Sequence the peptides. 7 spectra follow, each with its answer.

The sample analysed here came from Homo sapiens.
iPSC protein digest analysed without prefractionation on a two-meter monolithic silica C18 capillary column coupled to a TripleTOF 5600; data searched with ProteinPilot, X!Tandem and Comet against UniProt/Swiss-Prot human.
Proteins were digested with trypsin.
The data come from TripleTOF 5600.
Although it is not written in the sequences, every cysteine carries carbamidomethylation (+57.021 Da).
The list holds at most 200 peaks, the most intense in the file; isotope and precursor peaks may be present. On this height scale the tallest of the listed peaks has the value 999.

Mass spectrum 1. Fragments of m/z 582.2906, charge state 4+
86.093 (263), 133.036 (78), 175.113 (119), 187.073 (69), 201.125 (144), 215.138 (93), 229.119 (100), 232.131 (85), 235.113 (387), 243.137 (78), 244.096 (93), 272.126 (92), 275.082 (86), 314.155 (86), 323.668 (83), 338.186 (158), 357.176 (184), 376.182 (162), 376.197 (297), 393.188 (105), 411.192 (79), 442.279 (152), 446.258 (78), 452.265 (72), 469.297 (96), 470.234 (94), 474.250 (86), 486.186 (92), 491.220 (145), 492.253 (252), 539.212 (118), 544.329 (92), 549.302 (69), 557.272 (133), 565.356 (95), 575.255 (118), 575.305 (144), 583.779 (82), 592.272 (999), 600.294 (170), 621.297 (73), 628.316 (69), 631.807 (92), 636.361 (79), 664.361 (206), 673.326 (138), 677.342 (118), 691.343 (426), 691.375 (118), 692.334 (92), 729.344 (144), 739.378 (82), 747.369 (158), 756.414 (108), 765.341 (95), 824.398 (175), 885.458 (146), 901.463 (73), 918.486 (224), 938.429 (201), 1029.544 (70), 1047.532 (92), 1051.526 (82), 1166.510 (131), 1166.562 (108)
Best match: HPSAVTACNLDLENLVTDSNR (probable)
Formula: C95H156N30O36S
Precursor mass error: +13.5 ppm
Bond coverage: 8 of 20
Labelled peaks:
- y5, 592.272
- y6, 691.343
- y3, 376.197
- b5, 492.253
- b9, 938.429
- internal-LEN, 357.176
- y4, 491.220
- b6-H2O, 575.305
- y6-H2O, 673.326
- b11, 1166.510
- b11-NH3++, 575.255
- b4, 393.188
- b12-NH3++, 631.807
- b5-H2O, 474.250
- b7-H2O++, 323.668

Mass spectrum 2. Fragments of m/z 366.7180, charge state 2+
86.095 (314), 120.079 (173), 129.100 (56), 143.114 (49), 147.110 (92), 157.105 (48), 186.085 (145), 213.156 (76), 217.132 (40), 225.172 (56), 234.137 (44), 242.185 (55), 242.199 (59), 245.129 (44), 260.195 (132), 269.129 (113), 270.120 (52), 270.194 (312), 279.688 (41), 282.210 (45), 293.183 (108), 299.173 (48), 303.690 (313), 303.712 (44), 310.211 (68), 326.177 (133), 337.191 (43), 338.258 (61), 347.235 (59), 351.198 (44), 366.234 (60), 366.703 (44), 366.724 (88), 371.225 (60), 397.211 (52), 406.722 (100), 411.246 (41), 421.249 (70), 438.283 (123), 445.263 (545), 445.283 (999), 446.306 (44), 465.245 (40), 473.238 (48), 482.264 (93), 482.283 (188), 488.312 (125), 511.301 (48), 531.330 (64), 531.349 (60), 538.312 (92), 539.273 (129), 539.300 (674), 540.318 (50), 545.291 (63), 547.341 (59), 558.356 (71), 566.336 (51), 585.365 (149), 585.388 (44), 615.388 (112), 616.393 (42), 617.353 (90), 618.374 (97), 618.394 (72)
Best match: NALSSLK (probable)
Formula: C31H57N9O11
Precursor mass error: +5.0 ppm
Bond coverage: 6 of 6
Labelled peaks:
- imm. L/I, 86.095
- b2, 186.085
- y2, 260.195
- y6, 618.374
- y1, 147.110
- y3, 347.235
- y5, 547.341
- y1-H2O, 129.100
- y2-H2O, 242.185
- b3, 299.173
- b5, 473.238

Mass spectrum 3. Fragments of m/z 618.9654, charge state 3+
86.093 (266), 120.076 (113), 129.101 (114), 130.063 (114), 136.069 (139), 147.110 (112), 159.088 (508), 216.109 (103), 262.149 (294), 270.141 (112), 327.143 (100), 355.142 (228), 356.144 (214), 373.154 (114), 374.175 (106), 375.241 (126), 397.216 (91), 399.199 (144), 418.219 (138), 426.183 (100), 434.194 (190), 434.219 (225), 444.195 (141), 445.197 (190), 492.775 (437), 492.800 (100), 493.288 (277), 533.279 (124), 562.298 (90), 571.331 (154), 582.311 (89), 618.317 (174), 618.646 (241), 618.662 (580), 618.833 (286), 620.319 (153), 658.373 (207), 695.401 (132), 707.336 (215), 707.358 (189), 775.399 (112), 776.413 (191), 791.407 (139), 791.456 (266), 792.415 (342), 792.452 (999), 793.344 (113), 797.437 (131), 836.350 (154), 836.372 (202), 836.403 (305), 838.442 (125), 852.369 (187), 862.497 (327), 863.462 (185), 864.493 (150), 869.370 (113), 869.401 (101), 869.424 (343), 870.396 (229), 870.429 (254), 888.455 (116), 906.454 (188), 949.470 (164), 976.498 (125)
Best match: YEESNLGLLESSVGDSR (probable)
Formula: C77H123N21O32
Precursor mass error: +5.4 ppm
Bond coverage: 7 of 16
Labelled peaks:
- y2, 262.149
- imm. L/I, 86.093
- y7, 707.336
- y8, 836.372
- y4, 434.194
- y9, 949.470
- y5, 533.279
- b7, 793.344

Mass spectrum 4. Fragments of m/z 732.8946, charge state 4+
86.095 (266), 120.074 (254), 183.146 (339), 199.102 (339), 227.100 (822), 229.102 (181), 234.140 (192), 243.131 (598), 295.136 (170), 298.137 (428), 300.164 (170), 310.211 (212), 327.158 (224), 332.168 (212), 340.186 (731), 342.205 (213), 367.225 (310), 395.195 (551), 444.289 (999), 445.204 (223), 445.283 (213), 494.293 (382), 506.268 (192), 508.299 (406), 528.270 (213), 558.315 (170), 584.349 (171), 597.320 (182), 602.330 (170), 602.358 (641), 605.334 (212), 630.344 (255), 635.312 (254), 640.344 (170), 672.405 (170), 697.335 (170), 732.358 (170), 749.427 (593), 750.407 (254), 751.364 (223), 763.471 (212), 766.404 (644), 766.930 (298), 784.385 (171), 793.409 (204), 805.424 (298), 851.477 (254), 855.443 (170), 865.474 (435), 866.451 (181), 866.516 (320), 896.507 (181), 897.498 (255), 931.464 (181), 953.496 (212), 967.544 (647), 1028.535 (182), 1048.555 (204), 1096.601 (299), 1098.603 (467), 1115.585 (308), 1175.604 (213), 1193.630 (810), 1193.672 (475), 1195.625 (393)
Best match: IEEPSPIVYSLPAPELPEAFFGTPISK (probable)
Formula: C139H210N28O41
Precursor mass error: +9.7 ppm
Bond coverage: 10 of 26
Labelled peaks:
- y4, 444.289
- y11, 1193.630
- y9, 967.544
- b7, 766.404
- y6, 602.358
- y7, 749.427
- internal-PAPE, 395.195
- b8, 865.474
- b10, 1115.585
- imm. L/I, 86.095
- b6-H2O, 635.312
- y11-H2O, 1175.604
- internal-PAPELP, 605.334
- y11++, 597.320
- b9, 1028.535
- y8, 896.507
- y6-H2O, 584.349

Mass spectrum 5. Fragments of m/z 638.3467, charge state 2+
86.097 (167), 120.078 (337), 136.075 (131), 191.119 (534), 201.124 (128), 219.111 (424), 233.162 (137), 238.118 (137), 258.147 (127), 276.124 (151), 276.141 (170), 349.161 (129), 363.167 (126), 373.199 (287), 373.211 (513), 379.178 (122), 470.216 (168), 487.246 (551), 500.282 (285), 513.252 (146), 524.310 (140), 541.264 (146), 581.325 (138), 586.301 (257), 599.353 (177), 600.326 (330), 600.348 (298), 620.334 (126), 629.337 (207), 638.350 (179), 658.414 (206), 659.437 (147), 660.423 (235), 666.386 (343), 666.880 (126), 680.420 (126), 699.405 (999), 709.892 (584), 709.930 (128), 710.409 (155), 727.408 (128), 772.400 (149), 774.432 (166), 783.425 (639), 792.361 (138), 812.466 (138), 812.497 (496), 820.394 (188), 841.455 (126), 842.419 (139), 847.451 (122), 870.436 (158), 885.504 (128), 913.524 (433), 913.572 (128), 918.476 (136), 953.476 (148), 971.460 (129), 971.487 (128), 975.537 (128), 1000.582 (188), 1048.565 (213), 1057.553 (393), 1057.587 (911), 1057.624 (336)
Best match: AFGSTIVINPEK (secure)
Formula: C58H94N14O18
Precursor mass error: -6.4 ppm
Bond coverage: 8 of 11
Labelled peaks:
- y6, 699.405
- y10, 1057.587
- y4, 487.246
- a2, 191.119
- y3, 373.211
- y7, 812.497
- y8, 913.524
- b2, 219.111
- imm. F, 120.078
- y5, 600.326
- precursor-H2O++, 629.337
- y9, 1000.582
- precursor++, 638.350
- y4-NH3, 470.216
- imm. L/I, 86.097
- y2-H2O, 258.147
- b4, 363.167

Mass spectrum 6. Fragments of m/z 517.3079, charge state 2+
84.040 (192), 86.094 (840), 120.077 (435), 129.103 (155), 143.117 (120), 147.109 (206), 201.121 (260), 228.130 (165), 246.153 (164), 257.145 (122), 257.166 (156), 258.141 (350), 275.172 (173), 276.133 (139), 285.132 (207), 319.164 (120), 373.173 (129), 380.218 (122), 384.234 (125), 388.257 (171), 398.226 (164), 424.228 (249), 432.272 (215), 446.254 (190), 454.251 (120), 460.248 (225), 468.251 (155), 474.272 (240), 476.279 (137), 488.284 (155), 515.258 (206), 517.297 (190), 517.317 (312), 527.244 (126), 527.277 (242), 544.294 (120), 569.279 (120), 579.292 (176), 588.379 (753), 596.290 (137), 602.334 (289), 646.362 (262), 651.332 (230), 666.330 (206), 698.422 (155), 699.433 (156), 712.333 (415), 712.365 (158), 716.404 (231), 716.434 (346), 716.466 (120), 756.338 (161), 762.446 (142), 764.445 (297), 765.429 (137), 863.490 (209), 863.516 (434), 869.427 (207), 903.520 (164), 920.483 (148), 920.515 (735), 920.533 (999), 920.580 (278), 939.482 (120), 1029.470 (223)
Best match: IGFQSLIQK (secure)
Formula: C48H80N12O13
Precursor mass error: +4.3 ppm
Bond coverage: 6 of 8
Labelled peaks:
- imm. L/I, 86.094
- y5, 588.379
- y8, 920.515
- y2-NH3, 258.141
- y6, 716.434
- b6, 646.362
- y7, 863.490
- b5-H2O, 515.258
- y2, 275.172
- y3, 388.257
- y1-H2O, 129.103
- y6-H2O, 698.422
- a2, 143.117

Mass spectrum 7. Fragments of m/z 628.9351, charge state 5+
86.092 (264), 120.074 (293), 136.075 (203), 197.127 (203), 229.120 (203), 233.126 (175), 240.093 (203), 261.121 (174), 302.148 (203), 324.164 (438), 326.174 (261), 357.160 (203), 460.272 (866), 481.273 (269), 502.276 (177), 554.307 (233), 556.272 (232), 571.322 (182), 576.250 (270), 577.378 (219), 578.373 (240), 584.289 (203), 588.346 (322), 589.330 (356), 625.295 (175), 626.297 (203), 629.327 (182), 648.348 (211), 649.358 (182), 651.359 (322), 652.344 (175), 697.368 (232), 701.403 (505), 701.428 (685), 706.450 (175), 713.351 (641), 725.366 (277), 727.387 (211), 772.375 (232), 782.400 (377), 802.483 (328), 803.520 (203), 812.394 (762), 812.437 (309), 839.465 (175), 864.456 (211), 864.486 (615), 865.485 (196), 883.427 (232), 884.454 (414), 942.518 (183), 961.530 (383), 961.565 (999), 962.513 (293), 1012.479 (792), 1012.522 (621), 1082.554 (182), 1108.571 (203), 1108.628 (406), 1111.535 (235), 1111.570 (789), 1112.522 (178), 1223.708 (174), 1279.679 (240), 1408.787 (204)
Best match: SVHPYEVAEVIALPVEQGNFPYLQWVR (secure)
Formula: C148H218N36O40
Precursor mass error: +8.3 ppm
Bond coverage: 13 of 26
Labelled peaks:
- y3, 460.272
- b9, 1012.479
- b7, 812.394
- y6, 864.486
- y5, 701.403
- b3, 324.164
- y7, 961.530
- y7++, 481.273
- internal-PVE, 326.174
- y10, 1279.679
- b10, 1111.535
- b10++, 556.272
- b8, 883.427
- b12++, 648.348
- imm. Y, 136.075
- b6++, 357.160
- b5, 584.289
- y6 M+1, 865.485
- internal-PVEQGN, 625.295